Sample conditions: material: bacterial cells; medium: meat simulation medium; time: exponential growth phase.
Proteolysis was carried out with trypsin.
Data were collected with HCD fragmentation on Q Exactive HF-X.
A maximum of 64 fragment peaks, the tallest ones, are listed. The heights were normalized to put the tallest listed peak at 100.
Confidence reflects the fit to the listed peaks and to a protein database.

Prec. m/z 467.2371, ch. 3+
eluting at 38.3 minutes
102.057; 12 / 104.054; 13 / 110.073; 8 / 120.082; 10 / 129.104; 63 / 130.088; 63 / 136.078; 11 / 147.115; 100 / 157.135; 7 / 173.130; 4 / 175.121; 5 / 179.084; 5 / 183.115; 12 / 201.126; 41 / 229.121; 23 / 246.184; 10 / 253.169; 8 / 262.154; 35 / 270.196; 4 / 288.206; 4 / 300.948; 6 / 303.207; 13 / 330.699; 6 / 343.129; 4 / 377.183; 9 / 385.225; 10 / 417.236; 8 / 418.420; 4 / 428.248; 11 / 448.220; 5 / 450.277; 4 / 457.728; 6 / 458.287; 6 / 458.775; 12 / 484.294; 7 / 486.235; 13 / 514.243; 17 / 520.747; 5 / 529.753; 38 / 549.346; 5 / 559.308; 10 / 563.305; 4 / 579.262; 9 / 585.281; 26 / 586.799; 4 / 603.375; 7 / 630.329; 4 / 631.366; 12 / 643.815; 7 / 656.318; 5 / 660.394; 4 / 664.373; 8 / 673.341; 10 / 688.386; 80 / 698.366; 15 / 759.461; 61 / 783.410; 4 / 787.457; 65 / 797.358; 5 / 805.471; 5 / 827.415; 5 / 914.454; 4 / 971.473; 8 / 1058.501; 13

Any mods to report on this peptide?
None.

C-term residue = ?
Residue: arginine (R).

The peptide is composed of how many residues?
Residue count: 13.

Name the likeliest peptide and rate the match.
#1 LDISGSELAHDSR (confident)

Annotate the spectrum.
102.057 (imm(E)); 110.073 (imm(H)); 175.121 (y1+); 201.126 (a2+); 229.121 (b2+); 262.154 (y2+); 377.183 (y3+); 457.728 (y8++); 486.235 (y9++); 514.243 (y4+); 520.747 (y10-H2O++); 529.753 (y10++); 585.281 (y5+); 643.815 (y12++); 698.366 (y6+); 827.415 (y7+); 971.473 (y9+); 1058.501 (y10+)
Likely interfering peptide: IRDVFGVK (2+), giving 147.115 (y1+); 246.184 (y2+); 270.196 (b2+); 303.207 (y3+); 385.225 (b3+); 450.277 (y4+); 484.294 (b4+); 549.346 (y5+); 631.366 (b5+); 664.373 (y6+); 688.386 (b6+); 787.457 (b7+)